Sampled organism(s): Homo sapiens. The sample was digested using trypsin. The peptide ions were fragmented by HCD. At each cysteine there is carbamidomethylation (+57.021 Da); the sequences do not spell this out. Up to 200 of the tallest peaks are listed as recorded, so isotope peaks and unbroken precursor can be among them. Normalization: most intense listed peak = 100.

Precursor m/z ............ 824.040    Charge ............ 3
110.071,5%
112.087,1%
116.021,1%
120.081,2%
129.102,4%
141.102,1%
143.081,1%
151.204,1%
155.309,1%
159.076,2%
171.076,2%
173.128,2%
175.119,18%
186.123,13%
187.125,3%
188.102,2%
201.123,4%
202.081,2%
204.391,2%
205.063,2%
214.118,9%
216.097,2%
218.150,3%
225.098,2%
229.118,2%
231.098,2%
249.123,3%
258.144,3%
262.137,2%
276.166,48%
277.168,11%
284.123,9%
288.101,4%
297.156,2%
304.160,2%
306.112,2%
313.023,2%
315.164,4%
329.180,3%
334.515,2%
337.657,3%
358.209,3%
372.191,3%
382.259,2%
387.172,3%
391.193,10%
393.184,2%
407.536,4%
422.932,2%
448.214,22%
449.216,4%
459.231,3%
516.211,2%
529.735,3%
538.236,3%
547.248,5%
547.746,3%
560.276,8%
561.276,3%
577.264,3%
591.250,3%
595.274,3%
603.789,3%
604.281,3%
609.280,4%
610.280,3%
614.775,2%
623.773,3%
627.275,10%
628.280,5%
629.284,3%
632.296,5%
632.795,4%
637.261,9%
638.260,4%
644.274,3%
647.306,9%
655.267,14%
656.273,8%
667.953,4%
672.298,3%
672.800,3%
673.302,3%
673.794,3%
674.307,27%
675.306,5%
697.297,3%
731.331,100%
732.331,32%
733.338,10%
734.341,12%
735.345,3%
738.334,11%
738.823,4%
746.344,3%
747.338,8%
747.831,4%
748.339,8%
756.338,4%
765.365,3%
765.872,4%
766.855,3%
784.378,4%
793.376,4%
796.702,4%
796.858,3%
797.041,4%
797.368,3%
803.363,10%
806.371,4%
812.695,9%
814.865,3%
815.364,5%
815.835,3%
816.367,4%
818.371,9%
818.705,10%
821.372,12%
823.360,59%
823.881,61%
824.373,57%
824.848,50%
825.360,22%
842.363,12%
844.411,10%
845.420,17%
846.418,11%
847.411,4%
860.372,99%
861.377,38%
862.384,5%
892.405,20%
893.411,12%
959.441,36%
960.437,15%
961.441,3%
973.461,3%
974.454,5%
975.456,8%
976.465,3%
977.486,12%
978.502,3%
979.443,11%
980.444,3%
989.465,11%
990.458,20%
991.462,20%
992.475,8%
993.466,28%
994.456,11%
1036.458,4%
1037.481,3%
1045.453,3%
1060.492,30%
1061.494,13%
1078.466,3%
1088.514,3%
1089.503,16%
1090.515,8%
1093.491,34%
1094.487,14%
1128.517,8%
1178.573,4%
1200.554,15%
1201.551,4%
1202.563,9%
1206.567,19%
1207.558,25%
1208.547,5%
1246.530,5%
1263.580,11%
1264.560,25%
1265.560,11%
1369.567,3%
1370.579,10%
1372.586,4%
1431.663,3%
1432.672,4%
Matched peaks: 112.087 -> Imm-R-NH3, 159.076 -> int SA, 173.128 -> int TV-CO, 175.119 -> y1, 201.123 -> int TV, 202.081 -> int SGG, 205.063 -> int GM[Oxidation], 216.097 -> y4-NH3^2, 229.118 -> int VE, 284.123 -> int EGP, 288.101 -> int GM[Oxidation]T-H2O, 304.160 -> y2, 306.112 -> int GM[Oxidation]T, 315.164 -> int SGGL, 337.657 -> y6^2, 391.193 -> y3, 448.214 -> y4, 449.216 -> y4 iso1, 459.231 -> b4, 538.236 -> b12-H2O^2, 547.248 -> b12^2, 547.746 -> b12^2 iso1, 560.276 -> b5, 561.276 -> b5 iso1, 577.264 -> y5, 595.274 -> b13-NH3^2, 603.789 -> b13^2, 623.773 -> y12-H2O^2, 632.296 -> b14^2, 632.795 -> b14^2 iso1, 647.306 -> b6, 674.307 -> y6, 675.306 -> y6 iso1, 697.297 -> b15-NH3^2, 731.331 -> y7, 732.331 -> y7 iso1, 733.338 -> y7 iso2, 734.341 -> b7, 735.345 -> b7 iso1, 746.344 -> y15^2, 747.338 -> b16-H2O^2, 756.338 -> b16^2, 793.376 -> a8, 796.858 -> b17-H2O^2, 803.363 -> b8-H2O, 818.371 -> precursor-NH3^3, 818.705 -> precursor-NH3^3 iso1, 821.372 -> b8, 842.363 -> y8-H2O, 860.372 -> y8, 861.377 -> y8 iso1, 862.384 -> y8 iso2, 892.405 -> b9, 893.411 -> b9 iso1, 959.441 -> y9, 960.437 -> y9 iso1, 961.441 -> y9 iso2, 979.443 -> b10, 980.444 -> b10 iso1, 1036.458 -> b11, 1060.492 -> y10, 1061.494 -> y10 iso1, 1093.491 -> b12, 1094.487 -> b12 iso1, 1178.573 -> a13, 1200.554 -> y12-CH4SO, 1201.551 -> y12-CH4SO iso1, 1206.567 -> b13, 1246.530 -> y12-H2O, 1263.580 -> b14, 1264.560 -> y12, 1265.560 -> y12 iso1
Best match: RNTSTSSSASGGLGM[Oxidation]TVEGPEGSER (0.99)
PTMs: oxidation on M15
Elemental formula: C95H160N32O43S
Explained intensity: 50%
Bonds covered: 21 of 24
Source protein: Early estrogen-induced gene 1 protein (EEIG1, Q5T9C2)
Residues: 259-283
Neutral mass: 2469.098 Da
Order not fixed by the main ion series: R1-S4